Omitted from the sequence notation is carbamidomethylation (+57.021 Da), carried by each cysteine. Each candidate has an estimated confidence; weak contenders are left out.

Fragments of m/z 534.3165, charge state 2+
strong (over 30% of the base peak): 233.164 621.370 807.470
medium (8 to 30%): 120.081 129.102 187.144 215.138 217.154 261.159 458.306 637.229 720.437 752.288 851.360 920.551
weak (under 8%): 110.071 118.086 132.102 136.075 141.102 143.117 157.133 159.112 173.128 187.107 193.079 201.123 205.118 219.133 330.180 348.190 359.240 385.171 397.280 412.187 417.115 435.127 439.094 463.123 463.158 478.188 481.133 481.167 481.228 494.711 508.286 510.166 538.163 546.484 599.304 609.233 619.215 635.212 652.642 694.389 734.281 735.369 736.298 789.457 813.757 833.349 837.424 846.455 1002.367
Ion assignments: 132.102 y1, 359.240 y3, 458.306 y4, 621.370 y5, 720.437 y6, 807.470 y7, 920.551 y8, 261.159 b2, 348.190 b3, 789.457 y7-H2O, 330.180 b3-H2O, 233.164 a2, 159.112 int. SV-CO, 173.128 int. LS-CO, 187.107 int. SV, 201.123 int. LS, 120.081 Imm-F, 136.075 Imm-Y
First choice: FLSVYVARL (99%)
Mods: none
Molecular formula: C52H82N12O12
Monoisotopic mass: 1066.6175 Da
Bonds covered: 7 of 8
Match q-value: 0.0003
From protein: ATP-binding cassette sub-family D member 1 (ABCD1, P33897)
Observed mass: 1066.618 Da
Stretches of unproven order: A7-R8

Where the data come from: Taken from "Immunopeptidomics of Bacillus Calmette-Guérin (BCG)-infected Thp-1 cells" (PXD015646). These peptides were analyzed without prior protease digestion. Analysis was carried out on Orbitrap Fusion Lumos.